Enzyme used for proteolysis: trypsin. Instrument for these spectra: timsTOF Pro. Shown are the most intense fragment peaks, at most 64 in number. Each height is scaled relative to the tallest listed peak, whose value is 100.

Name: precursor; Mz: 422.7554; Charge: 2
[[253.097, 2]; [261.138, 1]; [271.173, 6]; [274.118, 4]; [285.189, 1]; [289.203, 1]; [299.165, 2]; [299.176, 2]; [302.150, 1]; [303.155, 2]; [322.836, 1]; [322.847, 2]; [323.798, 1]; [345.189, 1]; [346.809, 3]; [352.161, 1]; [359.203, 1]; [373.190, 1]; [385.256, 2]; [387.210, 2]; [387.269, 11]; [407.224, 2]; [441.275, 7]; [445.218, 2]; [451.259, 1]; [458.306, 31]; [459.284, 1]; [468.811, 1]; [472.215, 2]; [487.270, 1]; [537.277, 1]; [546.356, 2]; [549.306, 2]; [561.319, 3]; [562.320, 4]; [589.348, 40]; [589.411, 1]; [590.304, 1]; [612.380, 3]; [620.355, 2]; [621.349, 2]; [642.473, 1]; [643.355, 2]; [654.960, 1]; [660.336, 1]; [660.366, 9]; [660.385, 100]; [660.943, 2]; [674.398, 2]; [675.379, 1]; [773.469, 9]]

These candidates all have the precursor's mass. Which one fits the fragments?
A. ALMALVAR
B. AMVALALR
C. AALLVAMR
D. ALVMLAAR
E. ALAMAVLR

E. Matched ions (b and y): 4 for A, 3 for B, 2 for C, 3 for D and 6 for E.

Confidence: 0.99
Explained peaks:
y2-NH3: 271.173
internal AMAV: 373.190
b4: 387.210
y3: 387.269
y4-NH3: 441.275
y4: 458.306
y5: 589.348
y6-NH3: 643.355
y6: 660.385
y7: 773.469